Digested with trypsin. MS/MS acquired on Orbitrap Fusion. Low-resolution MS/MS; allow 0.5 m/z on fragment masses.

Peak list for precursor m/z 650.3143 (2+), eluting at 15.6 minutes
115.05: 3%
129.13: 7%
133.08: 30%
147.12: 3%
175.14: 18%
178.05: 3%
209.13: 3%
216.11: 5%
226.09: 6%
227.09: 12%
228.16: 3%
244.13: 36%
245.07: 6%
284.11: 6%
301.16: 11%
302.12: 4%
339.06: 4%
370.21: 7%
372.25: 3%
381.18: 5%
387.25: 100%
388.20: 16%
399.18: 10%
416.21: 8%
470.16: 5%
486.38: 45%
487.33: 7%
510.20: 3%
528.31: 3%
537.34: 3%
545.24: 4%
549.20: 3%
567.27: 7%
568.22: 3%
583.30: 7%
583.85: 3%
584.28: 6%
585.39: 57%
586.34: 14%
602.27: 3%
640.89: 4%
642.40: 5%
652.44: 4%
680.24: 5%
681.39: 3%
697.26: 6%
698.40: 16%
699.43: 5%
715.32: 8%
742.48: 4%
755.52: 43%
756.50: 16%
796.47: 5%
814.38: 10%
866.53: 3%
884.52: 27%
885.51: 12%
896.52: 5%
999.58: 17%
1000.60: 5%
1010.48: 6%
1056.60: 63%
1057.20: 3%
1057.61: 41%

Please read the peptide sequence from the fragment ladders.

Precursor m/z 650.3143 at 2+ works out to 1298.614 Da neutral mass.

Beginning at water plus a proton (19.018), read the y ions from the C-terminus:
y1 175.14: +156.12 = R
y3 387.25: +212.11 = tentatively D + P, or L/I + V, order unknown
y4 486.38: +99.13 = V
y5 585.39: +99.01 = V
y6 698.40: +113.01 = L/I
y7 755.52: +57.12 = G
y8 884.52: +129.00 = E
y9 999.58: +115.06 = D
y10 1056.60: +57.02 = G
From the last y ion to the intact peptide (MH+): 243.02 = tentatively D + K/Q, or E + N, or G + W, or R + S, order unknown

For the b series, read from the N-terminus and start from a proton (1.007):
b2 244.13: +243.12 = tentatively D + K/Q, or E + N, or G + W, or R + S, order unknown
b3 301.16: +57.03 = G
b4 416.21: +115.05 = D
b5 545.24: +129.03 = E
b6 602.27: +57.03 = G
b7 715.32: +113.05 = L/I
b8 814.38: +99.06 = V
b10 1010.48: +196.10 = tentatively P + V, order unknown
Between the last b ion and the whole peptide (MH+ - H2O): 271.13 = tentatively D + R, order unknown

Between the cleavages of b 1010.48 and y 387.25, by the precursor mass: 97.10 = P
Between the cleavages of b 1010.48 and y 175.14, by the precursor mass: 115.01 = D

Partial sequence: [gap 243.12]GDEGLVVPDR. L = Leu or Ile.

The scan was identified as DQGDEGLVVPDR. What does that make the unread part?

Gap 243.12 -> DQ (243.086)
The whole peptide comes to 1298.610 Da, against 1298.614 measured.

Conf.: 99%
Annotated peaks: y1+ 175.14, a2+ 216.11, b2-H2O+ 226.09, b2-NH3+ 227.09, b2+ 244.13, b3-NH3+ 284.11, b3+ 301.16, y3-NH3+ 370.21, y3+ 387.25, b4-NH3+ 399.18, b4+ 416.21, y4+ 486.38, y4+ M+1 487.33, b5-NH3+ 528.31, b5+ 545.24, y5-H2O+ 567.27, y5-H2O+ M+1 568.22, y5+ 585.39, y5+ M+1 586.34, b6+ 602.27, b7-H2O+ 697.26, y6+ 698.40, y6+ M+1 699.43, b7+ 715.32, y7+ 755.52, y7+ M+1 756.50, b8-H2O+ 796.47, b8+ 814.38, y8-H2O+ 866.53, y8+ 884.52, y8+ M+1 885.51, b9-NH3+ 896.52, y9+ 999.58, y9+ M+1 1000.60, b10+ 1010.48, y10+ 1056.60